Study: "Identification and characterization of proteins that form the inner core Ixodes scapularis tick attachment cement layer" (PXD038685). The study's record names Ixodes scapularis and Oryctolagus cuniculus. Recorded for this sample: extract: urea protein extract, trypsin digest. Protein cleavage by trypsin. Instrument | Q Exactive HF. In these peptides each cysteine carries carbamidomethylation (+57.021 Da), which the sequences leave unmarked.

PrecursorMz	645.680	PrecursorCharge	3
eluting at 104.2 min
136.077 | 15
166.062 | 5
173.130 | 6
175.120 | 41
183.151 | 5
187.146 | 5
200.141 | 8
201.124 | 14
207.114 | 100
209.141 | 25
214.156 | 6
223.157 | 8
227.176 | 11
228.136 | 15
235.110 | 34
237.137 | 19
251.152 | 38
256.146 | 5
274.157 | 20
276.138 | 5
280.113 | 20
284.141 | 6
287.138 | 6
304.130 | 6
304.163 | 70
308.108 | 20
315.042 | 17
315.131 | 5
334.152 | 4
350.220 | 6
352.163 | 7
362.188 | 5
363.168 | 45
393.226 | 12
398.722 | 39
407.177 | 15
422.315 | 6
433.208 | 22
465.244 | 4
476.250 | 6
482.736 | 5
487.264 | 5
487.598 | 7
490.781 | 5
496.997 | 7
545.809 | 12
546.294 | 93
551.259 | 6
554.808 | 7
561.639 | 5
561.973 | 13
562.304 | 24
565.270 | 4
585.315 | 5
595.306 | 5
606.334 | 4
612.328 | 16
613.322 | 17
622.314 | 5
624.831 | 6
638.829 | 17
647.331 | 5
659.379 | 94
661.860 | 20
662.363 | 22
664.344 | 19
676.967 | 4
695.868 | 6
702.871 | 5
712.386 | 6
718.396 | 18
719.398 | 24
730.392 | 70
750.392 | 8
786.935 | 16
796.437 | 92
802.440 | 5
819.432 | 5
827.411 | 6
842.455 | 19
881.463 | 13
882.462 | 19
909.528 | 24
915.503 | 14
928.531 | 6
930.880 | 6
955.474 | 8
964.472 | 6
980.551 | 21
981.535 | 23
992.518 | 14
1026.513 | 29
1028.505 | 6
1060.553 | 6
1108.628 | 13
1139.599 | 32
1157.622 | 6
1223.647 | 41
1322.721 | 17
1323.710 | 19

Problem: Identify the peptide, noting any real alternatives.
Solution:
  SFQIHVDQALHLLEER: secure, 99%

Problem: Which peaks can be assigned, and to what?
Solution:
y1+ 175.120
a2+ 207.114
HV-CO internal 209.141
IH-CO internal 223.157
LL internal 227.176
b2+ 235.110
HV internal 237.137
IH internal 251.152
FQ internal 276.138
y2-NH3+ 287.138
y2+ 304.163
DQA internal 315.131
IHV internal 350.220
HVD internal 352.163
b3+ 363.168
y6++ 398.722
y3+ 433.208
b4+ 476.250
y8++ 490.781
y9-H2O++ 545.809
y4+ 546.294
y9++ 554.808
a5+ 585.315
b5-H2O+ 595.306
y10++ 612.328
b5+ 613.322
b11++ 638.829
y5+ 659.379
y11++ 661.860
y11++ M+1 662.363
b6+ 712.386
y12++ 730.392
y13++ 786.935
y6+ 796.437
b7+ 827.411
y14-NH3++ 842.455
y7+ 909.528
y15-H2O++ 915.503
b8+ 955.474
y8+ 980.551
b9+ 1026.513
y9+ 1108.628
b10+ 1139.599
y10+ 1223.647
y11+ 1322.721

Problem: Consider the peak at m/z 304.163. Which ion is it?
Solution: m/z 304.163, ion y2+, the last 2 residues (ER), charge 1+.

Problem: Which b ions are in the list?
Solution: b2, b3, b4, b5, b6, b7, b8, b9, b10 and b11.

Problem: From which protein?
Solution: Putative vitellogenin-2 (A0A4D5RIF2, Ixodes scapularis), residues 251 to 266.

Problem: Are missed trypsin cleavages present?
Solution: The peptide contains none.